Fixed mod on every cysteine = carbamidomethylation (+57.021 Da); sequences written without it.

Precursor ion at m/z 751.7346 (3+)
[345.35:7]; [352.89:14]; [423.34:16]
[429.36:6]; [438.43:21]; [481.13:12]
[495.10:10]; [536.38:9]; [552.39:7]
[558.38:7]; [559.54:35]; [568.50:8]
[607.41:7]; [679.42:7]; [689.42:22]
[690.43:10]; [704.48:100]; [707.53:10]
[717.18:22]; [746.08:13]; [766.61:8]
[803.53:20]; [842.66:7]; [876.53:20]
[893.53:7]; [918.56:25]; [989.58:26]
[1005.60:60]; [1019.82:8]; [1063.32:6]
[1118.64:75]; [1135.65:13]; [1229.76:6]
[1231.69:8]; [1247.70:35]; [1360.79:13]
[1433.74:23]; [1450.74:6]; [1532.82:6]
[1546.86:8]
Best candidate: QSIQLHWIELSDVPAIFEK
Estimated probability: 99%
Other possibilities: -
Formula: C105H161N25O30; Monoisotopic mass: 2252.1841 Da; Precursor neutral mass: 2252.182 Da; Order not fixed by the main ion series: I3-L5, F17-K19
Explained peaks: 423.34 y3, 536.38 y4, 607.41 y5, 704.48 y6, 352.89 y6 2+, 803.53 y7, 918.56 y8, 1005.60 y9, 1118.64 y10, 1247.70 y11, 1360.79 y12, 1546.86 y13, 842.66 y14 2+, 1019.82 y17 2+, 1063.32 y18 2+, 707.53 b6, 893.53 b7, 1135.65 b9, 568.50 b9 2+, 1450.74 b12, 1229.76 y11-H2O, 552.39 b5-H2O, 689.42 b6-H2O, 876.53 b7-NH3, 438.43 b7-H2O 2+, 1231.69 b10-NH3, 1433.74 b12-NH3, 717.18 b12-H2O 2+, 1532.82 b13-NH3, 766.61 b13-H2O 2+, 429.36 a4, 679.42 a6, 559.54 b9-H2O 2+ or y10 2+, 989.58 b17 2+ or b8-NH3, 746.08 precursor-H2O 3+

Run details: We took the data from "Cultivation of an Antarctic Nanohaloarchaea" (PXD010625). Sample details: run type: fraction series; organism: Candidatus Nanohaloarchaeum antarcticus with Halorubrum lacusprofundi (enrichment co-culture); material: cells (whole cell protein extract); extract: SDS-PAGE gel slice, in-gel trypsin digest; fraction: gel slice 52-95 kDa. Digestion protease: trypsin. Which instrument? Orbitrap Fusion Lumos. Fragment m/z values are accurate only to about 0.5.